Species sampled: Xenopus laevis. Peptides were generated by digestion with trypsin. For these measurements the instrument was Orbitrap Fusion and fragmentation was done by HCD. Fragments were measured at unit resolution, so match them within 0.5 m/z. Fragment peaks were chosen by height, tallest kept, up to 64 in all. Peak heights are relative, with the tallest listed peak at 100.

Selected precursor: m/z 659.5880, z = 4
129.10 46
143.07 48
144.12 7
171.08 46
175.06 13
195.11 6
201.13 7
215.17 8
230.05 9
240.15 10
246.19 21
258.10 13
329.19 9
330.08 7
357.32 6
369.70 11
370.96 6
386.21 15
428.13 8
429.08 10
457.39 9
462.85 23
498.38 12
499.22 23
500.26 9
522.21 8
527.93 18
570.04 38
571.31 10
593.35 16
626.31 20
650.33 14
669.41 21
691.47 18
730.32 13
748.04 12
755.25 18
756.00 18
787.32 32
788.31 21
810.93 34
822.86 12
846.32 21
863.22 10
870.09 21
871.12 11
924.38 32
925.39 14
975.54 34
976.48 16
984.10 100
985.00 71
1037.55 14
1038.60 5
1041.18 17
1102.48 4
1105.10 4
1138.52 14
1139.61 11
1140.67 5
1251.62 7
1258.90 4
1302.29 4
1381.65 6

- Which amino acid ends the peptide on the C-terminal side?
  R = arginine.

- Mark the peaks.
  175.06 is y1 +R, 246.19 is y2 +A, 522.21 is y4 +FE, 593.35 is y5 +A, 730.32 is y6 +H, 787.32 is y7 +G, 924.38 is y8 +H, 462.85 is y8^2, 1037.55 is y9 +L, 1138.52 is y10 +T, 570.04 is y10^2, 1251.62 is y11 +I, 626.31 is y11^2, 755.25 is y13^2 +EE, 870.09 is y15^2 +TQ, 984.10 is y17^2 +PM, 846.32 is y23^3, 171.08 is b2 +VA, 428.13 is b5 +AGE, 669.41 is b7 +KI, 143.07 is a2, 925.39 is y8 13C, 1038.60 is y9 13C, 1139.61 is y10 13C

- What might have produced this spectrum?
  * VAAGEKIPMTQEEITLHGHAFEAR, 0.99

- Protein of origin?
  Methylcrotonoyl-CoA carboxylase subunit alpha, mitochondrial (mccc1.S, Q6GMB7), residues 356 to 379; the same sequence is also encoded elsewhere (other genes: 1).